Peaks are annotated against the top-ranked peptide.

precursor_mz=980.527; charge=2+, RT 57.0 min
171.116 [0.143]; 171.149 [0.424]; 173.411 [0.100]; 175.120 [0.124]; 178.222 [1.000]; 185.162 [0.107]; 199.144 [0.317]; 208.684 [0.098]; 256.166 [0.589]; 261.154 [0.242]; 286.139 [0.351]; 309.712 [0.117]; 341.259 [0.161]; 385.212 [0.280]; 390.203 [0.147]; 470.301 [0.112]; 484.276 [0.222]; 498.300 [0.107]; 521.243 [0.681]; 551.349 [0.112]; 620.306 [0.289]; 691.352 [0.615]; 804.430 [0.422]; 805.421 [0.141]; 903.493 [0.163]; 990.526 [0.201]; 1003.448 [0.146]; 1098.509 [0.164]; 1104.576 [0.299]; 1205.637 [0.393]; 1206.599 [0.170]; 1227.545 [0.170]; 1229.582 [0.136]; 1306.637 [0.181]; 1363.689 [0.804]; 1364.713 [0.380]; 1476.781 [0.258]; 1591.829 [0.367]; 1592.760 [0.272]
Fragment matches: {"261.154": "y3", "390.203": "y4", "521.243": "y5", "620.306": "y6", "691.352": "y7", "804.430": "y8", "903.493": "y9", "990.526": "y10", "1104.576": "y11", "1205.637": "y12", "1363.689": "y14", "1476.781": "y15", "1591.829": "y16", "199.144": "b2", "256.166": "b3", "484.276": "b5", "171.149": "a2", "286.139": "internal GID", "385.212": "internal VGID"}
Proposed peptide: VVGIDLGTTNSVIAVMEGGK, probability 0.99
Modifications: none | Molecular formula: C84H146N22O29S | Theoretical neutral mass: 1959.0347 Da | Share of listed intensity explained: 64% | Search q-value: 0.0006 | Measured neutral mass: 1959.039 Da | Order not shown by the fragments: G7-T8, G18-K20

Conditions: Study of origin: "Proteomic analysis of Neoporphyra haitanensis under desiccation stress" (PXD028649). The sample analysed here came from Pyropia haitanensis. Protease for the digest: trypsin. Run on Orbitrap Fusion Lumos, fragmented with HCD.